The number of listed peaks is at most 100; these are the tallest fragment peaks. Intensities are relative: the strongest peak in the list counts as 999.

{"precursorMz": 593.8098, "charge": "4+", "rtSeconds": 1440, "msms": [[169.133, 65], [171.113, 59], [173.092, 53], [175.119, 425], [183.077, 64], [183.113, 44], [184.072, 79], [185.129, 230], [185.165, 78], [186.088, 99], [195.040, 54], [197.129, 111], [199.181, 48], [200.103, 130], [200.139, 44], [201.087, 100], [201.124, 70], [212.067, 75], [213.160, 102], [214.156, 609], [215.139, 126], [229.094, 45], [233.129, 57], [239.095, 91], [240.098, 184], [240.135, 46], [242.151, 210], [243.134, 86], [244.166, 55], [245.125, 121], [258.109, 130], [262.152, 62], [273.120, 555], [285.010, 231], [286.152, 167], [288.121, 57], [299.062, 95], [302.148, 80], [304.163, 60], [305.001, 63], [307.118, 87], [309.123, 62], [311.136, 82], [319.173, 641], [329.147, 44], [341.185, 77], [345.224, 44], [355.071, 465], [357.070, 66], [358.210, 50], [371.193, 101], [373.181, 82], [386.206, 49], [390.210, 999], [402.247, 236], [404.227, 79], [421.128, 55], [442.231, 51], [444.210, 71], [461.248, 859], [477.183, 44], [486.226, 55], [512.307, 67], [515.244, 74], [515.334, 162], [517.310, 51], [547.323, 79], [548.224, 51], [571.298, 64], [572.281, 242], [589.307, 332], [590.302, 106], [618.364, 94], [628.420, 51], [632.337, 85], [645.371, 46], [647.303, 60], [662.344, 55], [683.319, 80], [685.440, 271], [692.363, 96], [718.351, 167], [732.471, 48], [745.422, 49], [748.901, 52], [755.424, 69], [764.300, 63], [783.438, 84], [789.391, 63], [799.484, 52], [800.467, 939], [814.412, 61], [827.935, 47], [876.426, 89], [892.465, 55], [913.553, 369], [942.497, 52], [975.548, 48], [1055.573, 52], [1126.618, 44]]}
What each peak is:
y1+	175.12
y2+	262.15
y3+	319.17
y4+	390.21
y5+	461.25
y6+	589.31
y7+	718.35
y8+	789.39
y9+	876.43
b2+	242.15
b3+	371.19
b4+	486.23
b8+	942.50
b9+	1055.57
b10+	1126.62
b12++	692.36
b13++	748.90
b15++	827.94
b16++	892.47
y2-NH3+	245.13
y3-NH3+	302.15
y4-NH3+	373.18
y6-H2O+	571.30
y6-NH3+	572.28
y6-H2O++	286.15
a2+	214.16
int. AE-CO	173.09
int. AE-H2O	183.08
int. LS-H2O	183.11
int. LA	185.13
int. AQ	200.10
int. KA	200.14
int. AE	201.09
int. LS	201.12
int. LE-CO	215.14
int. QE-H2O	240.10
int. LE	243.13
int. QE	258.11
int. SAE	288.12
int. AQE-H2O	311.14
int. AQE	329.15
int. LAQE	442.23
int. DEKA	444.21
Putative peptide: (+57.02)-ALEDEKAKLAQELSAEQAAGSR
Posterior probability: 0.65
Not ruled out: none found
Precursor neutral mass: 2371.210 Da

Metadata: In terms of species, the sample is from Nitrospira moscoviensis. The sample: strain: M-1; genome: NZ_CP011801.1; material: cells; medium: NOB mineral salts medium with nitrite; setting: membrane bioreactor, steady state; extract: membrane protein fraction (DDM solubilised). The peptides result from digestion with trypsin. The mass spectrometer was Q Exactive.